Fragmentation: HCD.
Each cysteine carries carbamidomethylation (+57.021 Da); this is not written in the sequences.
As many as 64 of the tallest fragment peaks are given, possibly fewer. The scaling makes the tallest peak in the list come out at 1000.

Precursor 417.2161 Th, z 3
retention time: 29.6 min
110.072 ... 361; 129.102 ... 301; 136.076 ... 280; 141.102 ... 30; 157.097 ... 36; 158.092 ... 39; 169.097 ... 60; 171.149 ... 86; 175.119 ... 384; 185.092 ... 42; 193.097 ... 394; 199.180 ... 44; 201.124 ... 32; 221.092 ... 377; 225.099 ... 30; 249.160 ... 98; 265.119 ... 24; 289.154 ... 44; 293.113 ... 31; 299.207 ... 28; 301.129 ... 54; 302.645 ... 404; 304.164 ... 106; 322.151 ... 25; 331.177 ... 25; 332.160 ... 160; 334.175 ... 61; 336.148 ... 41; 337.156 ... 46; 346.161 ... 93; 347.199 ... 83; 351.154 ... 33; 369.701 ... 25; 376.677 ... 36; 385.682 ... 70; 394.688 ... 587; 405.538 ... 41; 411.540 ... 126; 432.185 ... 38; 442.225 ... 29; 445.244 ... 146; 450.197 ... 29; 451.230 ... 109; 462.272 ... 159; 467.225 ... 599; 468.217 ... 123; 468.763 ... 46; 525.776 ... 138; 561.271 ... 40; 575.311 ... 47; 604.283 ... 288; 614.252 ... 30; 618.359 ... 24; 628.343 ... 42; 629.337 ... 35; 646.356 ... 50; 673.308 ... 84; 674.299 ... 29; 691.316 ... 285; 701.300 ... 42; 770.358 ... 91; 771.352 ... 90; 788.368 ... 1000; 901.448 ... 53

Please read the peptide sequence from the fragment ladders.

From precursor m/z 417.2161 and charge 3+, the neutral mass comes to 1248.626 Da.

From the C-terminus, the y series, with water plus one proton (19.018) as its origin:
y1 175.119: +156.101 = R
y2 304.164: +129.045 = E
y3 467.225: +163.061 = Y
y4 604.283: +137.058 = H
y5 691.316: +87.033 = S
y6 788.368: +97.052 = P
y7 901.448: +113.080 = L/I
Spacing between the final y ion and MH+: 348.19 = a gap (residues unknown)

Here is the b series, read from the N-terminus and starting from a proton (1.007):
b? 462.272: +461.265 = a gap (residues unknown)
b? 646.356: +184.084 = a gap that may be P + S (this step gives no order)

Partial sequence: <gap 348.19>LPSHYER. L is written for L/I.

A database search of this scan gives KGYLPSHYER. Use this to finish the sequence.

348.19 = KGY (calculated 348.180)
The whole peptide comes to 1248.625 Da, against 1248.626 measured.

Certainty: near certain, 99%
Peak annotations:
H immonium: 110.07
Y immonium: 136.08
internal PS-28: 157.10
y1-17: 158.09
b2-17: 169.10
y1: 175.12
internal PS: 185.09
internal GY-28: 193.10
internal GY: 221.09
internal SH: 225.10
internal YE-28: 265.12
internal YE: 293.11
internal HY: 301.13
y4^2: 302.65
y2: 304.16
internal PSH: 322.15
b3-18: 331.18
b3-17: 332.16
internal GYL: 334.18
y5-18^2: 337.16
y5^2: 346.16
y6-18^2: 385.68
y6^2: 394.69
prec-17^3: 411.54
y7-18^2: 442.23
b4-17: 445.24
y3-17: 450.20
y7^2: 451.23
b4: 462.27
y3: 467.23
y9^2: 561.27
y4: 604.28
a6: 618.36
b6-18: 628.34
b6: 646.36
y5-18: 673.31
y5: 691.32
y6-18: 770.36
y6: 788.37
y7: 901.45